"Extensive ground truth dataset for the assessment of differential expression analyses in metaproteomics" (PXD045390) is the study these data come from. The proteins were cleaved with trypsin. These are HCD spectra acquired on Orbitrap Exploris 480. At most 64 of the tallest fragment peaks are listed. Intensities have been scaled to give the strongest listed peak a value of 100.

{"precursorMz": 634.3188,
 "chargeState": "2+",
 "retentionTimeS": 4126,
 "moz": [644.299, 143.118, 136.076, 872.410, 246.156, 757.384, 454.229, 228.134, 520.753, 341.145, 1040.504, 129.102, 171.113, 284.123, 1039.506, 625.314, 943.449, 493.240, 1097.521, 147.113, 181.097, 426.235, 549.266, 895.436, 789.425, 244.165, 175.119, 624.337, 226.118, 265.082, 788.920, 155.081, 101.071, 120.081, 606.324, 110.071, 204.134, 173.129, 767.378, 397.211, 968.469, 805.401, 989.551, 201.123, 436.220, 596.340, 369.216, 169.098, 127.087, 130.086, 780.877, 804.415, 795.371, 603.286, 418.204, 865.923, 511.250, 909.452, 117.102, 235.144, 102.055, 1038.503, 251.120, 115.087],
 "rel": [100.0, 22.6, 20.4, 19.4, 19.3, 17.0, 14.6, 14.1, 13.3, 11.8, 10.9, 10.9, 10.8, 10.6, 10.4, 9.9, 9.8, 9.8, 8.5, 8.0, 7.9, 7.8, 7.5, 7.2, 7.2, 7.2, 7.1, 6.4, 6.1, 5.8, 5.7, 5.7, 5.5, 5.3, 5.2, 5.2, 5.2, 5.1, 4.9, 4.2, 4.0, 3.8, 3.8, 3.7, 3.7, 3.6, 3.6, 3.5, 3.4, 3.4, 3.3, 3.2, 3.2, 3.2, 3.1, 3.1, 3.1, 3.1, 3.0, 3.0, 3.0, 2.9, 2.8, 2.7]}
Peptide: GLGPADIPEGDAR
Match confidence: very strong, 99%
Modifications: none; Chemical formula: C53H86N16O20; Calculated monoisotopic mass: 1266.6204 Da; Matched intensity: 63%; Backbone bonds with an ion: 9 of 12; Precursor neutral mass: 1266.623 Da; Order not fixed by the main ion series: G1-L2, P8-E9, G10-D11
Ion assignments:
102.055  Imm-E
127.087  int GP-CO
143.118  a2
155.081  int GP
169.098  int PA
171.113  b2
175.119  y1
226.118  int GPA
228.134  b3
246.156  y2
284.123  int PAD
341.145  int GPAD
397.211  int PADI
418.204  y4
493.240  b6-H2O
511.250  b6
520.753  y10^2
549.266  y11^2
596.340  a7
606.324  b7-H2O
624.337  b7
625.314  precursor-H2O^2
644.299  y6
757.384  y7
872.410  y8
943.449  y9
1040.504  y10
1097.521  y11